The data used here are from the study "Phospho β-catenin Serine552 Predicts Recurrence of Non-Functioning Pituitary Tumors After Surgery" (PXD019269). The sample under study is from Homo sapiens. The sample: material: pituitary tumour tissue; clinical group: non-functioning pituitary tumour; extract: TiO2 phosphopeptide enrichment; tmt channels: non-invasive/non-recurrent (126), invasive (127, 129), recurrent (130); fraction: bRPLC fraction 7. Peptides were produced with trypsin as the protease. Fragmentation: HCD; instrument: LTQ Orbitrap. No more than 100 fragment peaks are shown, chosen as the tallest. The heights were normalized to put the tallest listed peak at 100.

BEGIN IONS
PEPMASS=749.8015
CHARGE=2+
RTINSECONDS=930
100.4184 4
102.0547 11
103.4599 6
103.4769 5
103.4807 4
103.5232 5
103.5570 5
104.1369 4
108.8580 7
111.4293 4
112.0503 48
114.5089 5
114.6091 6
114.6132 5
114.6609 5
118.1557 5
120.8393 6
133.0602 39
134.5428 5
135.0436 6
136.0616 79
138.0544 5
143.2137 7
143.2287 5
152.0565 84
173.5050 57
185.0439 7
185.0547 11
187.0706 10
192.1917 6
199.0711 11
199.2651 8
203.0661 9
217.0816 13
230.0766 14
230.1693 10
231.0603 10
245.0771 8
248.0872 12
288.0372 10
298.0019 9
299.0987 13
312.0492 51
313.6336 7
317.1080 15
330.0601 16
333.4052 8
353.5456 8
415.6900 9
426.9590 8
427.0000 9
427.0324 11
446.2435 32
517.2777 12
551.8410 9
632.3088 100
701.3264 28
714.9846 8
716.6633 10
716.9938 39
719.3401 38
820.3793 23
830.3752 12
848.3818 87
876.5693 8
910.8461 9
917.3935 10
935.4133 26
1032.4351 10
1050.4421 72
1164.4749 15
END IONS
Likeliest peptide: [+229.1629]-TDADSESDNSDN
Est. probability: 0.99
PTMs: a TMT 6/10/11-plex tag on the N-terminus
Calculated monoisotopic mass: 1497.5906 Da
Error: -1.4 ppm
Share of listed intensity explained: 48%
Bonds covered: 10 of 11
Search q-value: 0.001
Protein: TATA-binding protein-associated factor 2N (TAF15, Q92804)
Measured neutral mass: 1497.588 Da
Cleavage: one end was not made by the enzyme
Order not fixed by the main ion series: T1-D2
Marked peaks: [(102.05, "immonium E"), (133.06, "y1"), (185.05, "int DS-H2O"), (187.07, "int DA"), (199.07, "int SE-H2O"), (203.07, "int DS"), (217.08, "int SE"), (230.08, "y2-H2O"), (230.17, "tag ion"), (231.06, "y2-NH3"), (248.09, "y2"), (317.11, "y3-H2O"), (446.24, "b2"), (517.28, "b3"), (632.31, "b4"), (701.33, "b5-H2O"), (719.34, "b5"), (830.38, "b6-H2O"), (848.38, "b6"), (917.39, "b7-H2O"), (935.41, "b7"), (1032.44, "b8-H2O"), (1050.44, "b8"), (1164.47, "b9")]